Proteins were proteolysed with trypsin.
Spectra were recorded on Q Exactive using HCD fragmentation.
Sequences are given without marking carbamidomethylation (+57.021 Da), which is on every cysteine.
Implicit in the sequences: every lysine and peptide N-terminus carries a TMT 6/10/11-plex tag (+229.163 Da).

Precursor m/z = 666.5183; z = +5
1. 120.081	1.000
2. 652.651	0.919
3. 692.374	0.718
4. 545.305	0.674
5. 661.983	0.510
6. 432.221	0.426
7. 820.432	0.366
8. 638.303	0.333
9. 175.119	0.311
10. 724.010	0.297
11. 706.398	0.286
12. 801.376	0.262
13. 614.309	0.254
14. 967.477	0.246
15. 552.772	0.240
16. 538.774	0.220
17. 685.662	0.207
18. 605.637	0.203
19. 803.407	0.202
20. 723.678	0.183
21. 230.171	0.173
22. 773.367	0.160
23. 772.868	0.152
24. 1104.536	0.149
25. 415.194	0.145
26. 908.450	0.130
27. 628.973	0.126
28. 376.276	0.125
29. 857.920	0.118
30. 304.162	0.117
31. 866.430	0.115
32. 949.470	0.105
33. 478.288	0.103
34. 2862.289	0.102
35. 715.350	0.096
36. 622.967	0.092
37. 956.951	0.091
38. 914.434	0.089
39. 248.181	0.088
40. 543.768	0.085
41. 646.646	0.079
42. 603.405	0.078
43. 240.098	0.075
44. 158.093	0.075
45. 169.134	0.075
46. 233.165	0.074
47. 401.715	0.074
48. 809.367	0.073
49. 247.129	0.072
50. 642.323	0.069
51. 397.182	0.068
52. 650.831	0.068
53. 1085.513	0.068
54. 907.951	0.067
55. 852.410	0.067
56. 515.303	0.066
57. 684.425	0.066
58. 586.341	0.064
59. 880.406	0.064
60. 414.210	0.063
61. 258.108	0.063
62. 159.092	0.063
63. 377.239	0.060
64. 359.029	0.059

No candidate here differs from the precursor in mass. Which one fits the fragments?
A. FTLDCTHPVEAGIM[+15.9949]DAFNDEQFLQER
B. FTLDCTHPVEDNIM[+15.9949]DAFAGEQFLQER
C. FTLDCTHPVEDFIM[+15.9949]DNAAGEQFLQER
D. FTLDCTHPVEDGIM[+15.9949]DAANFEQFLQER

The answer is D. b and y ions matched: 16 for A, 17 for B, 17 for C and 19 for D.

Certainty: highly likely
Interpreted peaks: F immonium 120.081, y1-NH3 158.093, y1 175.119, whole tag 230.171, internal EQ-H2O 240.098, internal EQ 258.108, y2 304.162, b1 377.239, y6-H2O^2+ 401.715, y3-H2O 414.210, y3-NH3 415.194, y3 432.221, b2 478.288, b7-H2O^2+ 543.768, y4 545.305, b7^2+ 552.772, b9^2+ 650.831, y5 692.374, b4 706.398, b10^2+ 715.350, b11^2+ 772.868, b11^2+ isotope 773.367, b12^2+ 801.376, y6-NH3 803.407, y6 820.432, b13^2+ 857.920, b5 866.430, y7 949.470, b6 967.477, b7 1104.536